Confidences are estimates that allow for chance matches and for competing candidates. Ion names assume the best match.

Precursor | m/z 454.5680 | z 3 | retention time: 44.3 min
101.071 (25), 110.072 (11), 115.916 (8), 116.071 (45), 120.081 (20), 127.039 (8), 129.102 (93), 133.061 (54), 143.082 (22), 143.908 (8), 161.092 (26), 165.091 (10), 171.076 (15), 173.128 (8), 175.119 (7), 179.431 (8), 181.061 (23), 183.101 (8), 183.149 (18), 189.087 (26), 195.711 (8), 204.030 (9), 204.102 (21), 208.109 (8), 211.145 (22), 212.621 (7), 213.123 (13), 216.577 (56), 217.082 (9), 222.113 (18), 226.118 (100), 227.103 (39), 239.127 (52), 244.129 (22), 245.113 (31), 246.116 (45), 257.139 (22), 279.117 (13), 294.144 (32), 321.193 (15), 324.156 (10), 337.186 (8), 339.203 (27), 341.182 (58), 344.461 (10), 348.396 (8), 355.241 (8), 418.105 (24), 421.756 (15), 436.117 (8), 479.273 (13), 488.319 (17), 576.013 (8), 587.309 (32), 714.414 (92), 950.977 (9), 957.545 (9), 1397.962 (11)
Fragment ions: 161.092: a2, 171.076: b2-H2O, 175.119: y1, 189.087: b2, 421.756: y7^2+, 479.273: y8^2+, 488.319: y4, 587.309: y10^2+, 714.414: y6, 957.545: y8
Candidate: STSEDKPEIISR
Estimated confidence: 99%
Other candidates: -
PTMs: none
Elemental formula: C56H96N16O23
Error: -0.9 ppm
Backbone bonds with an ion: 6 of 11
Neutral mass: 1360.682 Da

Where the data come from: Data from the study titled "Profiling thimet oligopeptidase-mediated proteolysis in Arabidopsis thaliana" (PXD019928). The material is from Arabidopsis thaliana. Digestion: trypsin. The data come from Q Exactive HF-X.